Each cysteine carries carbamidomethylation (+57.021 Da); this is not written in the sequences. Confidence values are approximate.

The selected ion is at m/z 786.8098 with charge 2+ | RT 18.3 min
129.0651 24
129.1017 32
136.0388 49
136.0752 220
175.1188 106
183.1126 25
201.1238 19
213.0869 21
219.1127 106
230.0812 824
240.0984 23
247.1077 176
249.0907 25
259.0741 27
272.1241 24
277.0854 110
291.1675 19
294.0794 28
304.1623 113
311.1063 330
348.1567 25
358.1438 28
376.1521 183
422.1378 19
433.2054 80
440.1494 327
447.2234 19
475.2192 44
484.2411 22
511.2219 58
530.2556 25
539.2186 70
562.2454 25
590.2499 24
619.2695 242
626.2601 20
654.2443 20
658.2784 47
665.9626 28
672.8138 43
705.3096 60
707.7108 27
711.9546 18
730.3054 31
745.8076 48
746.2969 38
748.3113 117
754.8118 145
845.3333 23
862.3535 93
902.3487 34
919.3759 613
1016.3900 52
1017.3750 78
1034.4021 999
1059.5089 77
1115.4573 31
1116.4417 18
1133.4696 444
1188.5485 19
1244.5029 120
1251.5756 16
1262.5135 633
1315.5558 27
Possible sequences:
  YM[Oxidation]EVDGNEGEEER (confidence 99%)
Mods: oxidation on M2
Calculated mass: 1571.6046 Da
Share of listed intensity explained: 76%
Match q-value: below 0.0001
Taxon: Pisum sativum
Residues whose order the peaks leave open: Y1-M2
Ion assignments:
129.0651 24 n/a
129.1017 32 n/a
136.0388 49 n/a
136.0752 220 imm Y
175.1188 106 y1
183.1126 25 n/a
201.1238 19 n/a
213.0869 21 n/a
219.1127 106 n/a
230.0812 824 n/a
240.0984 23 n/a
247.1077 176 b2-CH4SO
249.0907 25 internal-M[Oxidation]E-CO
259.0741 27 internal-M[Oxidation]E-H2O
272.1241 24 internal-VDG
277.0854 110 internal-M[Oxidation]E
291.1675 19 n/a
294.0794 28 n/a
304.1623 113 y2
311.1063 330 b2
348.1567 25 n/a
358.1438 28 n/a
376.1521 183 b3-CH4SO
422.1378 19 b3-H2O
433.2054 80 y3
440.1494 327 b3
447.2234 19 n/a
475.2192 44 b4-CH4SO
484.2411 22 n/a
511.2219 58 a4
530.2556 25 n/a
539.2186 70 b4
562.2454 25 y4
590.2499 24 b5-CH4SO
619.2695 242 y5
626.2601 20 n/a
654.2443 20 b5
658.2784 47 n/a
665.9626 28 n/a
672.8138 43 n/a
705.3096 60 n/a
707.7108 27 n/a
711.9546 18 n/a
730.3054 31 y6-H2O
745.8076 48 n/a
746.2969 38 n/a
748.3113 117 y6
754.8118 145 parent-CH4SO^2
845.3333 23 y7-NH3
862.3535 93 y7
902.3487 34 y8-NH3
919.3759 613 y8
1016.3900 52 y9-H2O
1017.3750 78 y9-NH3
1034.4021 999 y9
1059.5089 77 n/a
1115.4573 31 y10-H2O
1116.4417 18 y10-NH3
1133.4696 444 y10
1188.5485 19 n/a
1244.5029 120 y11-H2O
1251.5756 16 n/a
1262.5135 633 y11
1315.5558 27 n/a

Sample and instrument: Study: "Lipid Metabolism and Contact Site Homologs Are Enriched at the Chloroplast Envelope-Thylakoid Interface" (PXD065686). Species of origin: Lathyrus oleraceus. Sample details: material: chloroplast membrane fraction; extract: sucrose gradient membrane fraction, in-gel tryptic digest. The peptides come from proteins digested with trypsin. Acquired on Orbitrap Eclipse.